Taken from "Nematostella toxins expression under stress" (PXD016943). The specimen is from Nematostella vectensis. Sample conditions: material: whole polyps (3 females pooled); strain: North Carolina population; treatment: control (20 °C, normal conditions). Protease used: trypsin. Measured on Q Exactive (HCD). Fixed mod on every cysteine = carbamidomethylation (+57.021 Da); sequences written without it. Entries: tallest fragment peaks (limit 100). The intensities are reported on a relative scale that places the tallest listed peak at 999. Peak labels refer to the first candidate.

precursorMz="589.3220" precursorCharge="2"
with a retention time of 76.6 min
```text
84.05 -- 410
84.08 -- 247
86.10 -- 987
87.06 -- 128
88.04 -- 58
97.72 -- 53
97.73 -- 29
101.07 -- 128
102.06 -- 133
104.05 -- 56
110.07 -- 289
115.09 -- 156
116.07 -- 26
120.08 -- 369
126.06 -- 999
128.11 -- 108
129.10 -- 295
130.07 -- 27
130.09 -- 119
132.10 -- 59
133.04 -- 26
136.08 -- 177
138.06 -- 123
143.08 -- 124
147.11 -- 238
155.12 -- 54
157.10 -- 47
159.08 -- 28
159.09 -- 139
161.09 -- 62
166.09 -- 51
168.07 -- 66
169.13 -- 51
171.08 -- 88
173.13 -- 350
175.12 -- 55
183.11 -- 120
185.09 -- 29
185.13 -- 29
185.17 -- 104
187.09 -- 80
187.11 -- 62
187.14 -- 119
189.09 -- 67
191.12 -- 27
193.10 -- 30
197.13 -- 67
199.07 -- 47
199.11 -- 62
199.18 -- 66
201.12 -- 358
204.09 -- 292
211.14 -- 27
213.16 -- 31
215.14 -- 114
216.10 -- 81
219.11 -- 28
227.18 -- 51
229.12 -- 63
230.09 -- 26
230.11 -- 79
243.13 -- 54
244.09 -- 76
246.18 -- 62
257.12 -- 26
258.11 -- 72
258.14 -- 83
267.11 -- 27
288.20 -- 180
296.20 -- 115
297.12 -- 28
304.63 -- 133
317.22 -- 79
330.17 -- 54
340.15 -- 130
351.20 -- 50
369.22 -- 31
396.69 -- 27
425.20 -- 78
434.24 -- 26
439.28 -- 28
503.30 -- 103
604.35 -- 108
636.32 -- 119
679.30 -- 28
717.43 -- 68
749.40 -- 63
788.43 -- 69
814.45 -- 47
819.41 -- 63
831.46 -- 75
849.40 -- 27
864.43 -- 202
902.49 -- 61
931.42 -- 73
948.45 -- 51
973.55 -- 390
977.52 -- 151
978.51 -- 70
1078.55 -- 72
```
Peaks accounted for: y1 at 147.11, y2 at 246.18, y6 at 636.32, y7 at 749.40, y8 at 864.43, y9 at 977.52, b2 at 201.12, y1-H2O at 129.10, y1-NH3 at 130.09, b2-H2O at 183.11, b3-H2O at 296.20, a2 at 173.13, internal TLD at 330.17, imm. K-NH3 at 84.08, imm. L/I at 86.10, imm. D at 88.04
Plausible peptides:
1. VTLDLSTSDVK [99%]
Elemental formula: C50H88N12O20
Monoisotopic mass: 1176.6238 Da
Matched intensity: 30%
Bonds covered: 6 of 10
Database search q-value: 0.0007
Protein's organism: Nematostella vectensis
Order not shown by the fragments: V1-T2, S6-D9